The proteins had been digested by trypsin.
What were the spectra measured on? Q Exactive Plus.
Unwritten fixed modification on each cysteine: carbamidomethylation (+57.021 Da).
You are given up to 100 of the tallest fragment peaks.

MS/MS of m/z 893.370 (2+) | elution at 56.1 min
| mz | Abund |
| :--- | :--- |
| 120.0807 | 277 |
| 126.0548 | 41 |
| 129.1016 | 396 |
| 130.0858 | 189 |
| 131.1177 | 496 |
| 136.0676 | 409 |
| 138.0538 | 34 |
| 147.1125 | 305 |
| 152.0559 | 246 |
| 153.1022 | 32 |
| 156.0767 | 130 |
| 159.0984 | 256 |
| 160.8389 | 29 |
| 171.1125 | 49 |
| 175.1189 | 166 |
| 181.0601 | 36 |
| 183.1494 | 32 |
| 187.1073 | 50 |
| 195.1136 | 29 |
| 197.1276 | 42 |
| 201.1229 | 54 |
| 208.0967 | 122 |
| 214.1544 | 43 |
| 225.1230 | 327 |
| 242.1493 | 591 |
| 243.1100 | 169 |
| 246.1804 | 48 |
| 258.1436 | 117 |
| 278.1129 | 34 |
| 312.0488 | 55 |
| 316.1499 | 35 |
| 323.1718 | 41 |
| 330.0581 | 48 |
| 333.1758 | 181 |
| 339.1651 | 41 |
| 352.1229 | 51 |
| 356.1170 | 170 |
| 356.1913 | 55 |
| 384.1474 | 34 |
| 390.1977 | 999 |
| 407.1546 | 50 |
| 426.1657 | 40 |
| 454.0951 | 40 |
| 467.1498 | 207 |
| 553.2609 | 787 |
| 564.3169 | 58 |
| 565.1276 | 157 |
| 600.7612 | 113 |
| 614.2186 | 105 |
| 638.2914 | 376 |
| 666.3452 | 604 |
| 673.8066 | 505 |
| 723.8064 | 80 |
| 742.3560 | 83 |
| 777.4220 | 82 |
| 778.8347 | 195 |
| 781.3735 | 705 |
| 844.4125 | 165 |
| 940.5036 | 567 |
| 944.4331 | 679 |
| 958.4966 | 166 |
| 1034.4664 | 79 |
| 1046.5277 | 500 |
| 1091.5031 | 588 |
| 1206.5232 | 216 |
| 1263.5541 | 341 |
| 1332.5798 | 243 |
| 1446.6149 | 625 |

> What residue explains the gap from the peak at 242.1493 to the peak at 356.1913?
It works out to 114.0420, which fits asparagine (N) (residue mass 114.0429).

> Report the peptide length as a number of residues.
Residue count: 15.

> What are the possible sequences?
IQNS(ph)GDFYDLYGGEK
Confidence: 0.99

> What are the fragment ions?
immonium F at 120.08 | y1-H2O at 129.10 | y1-NH3 at 130.09 | y1 at 147.11 | a2 at 214.15 | b2-NH3 at 225.12 | b2 at 242.15 | int. QN at 243.11 | y2-H2O at 258.14 | int. YGG at 278.11 | y3-NH3 at 316.15 | y3 at 333.18 | b3-NH3 at 339.17 | b3 at 356.19 | y4 at 390.20 | int. YGGE at 407.15 | int. DFY at 426.17 | int. NS(ph)GD at 454.10 | y5 at 553.26 | y6 at 666.35 | y13-H3PO4²⁺ at 723.81 | y7 at 781.37 | y8 at 944.43 | y9 at 1091.50 | y10 at 1206.52 | y11 at 1263.55 | y12-H3PO4 at 1332.58 | y13-H3PO4 at 1446.61

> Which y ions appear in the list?
y1, y3, y4, y5, y6, y7, y8, y9, y10 and y11.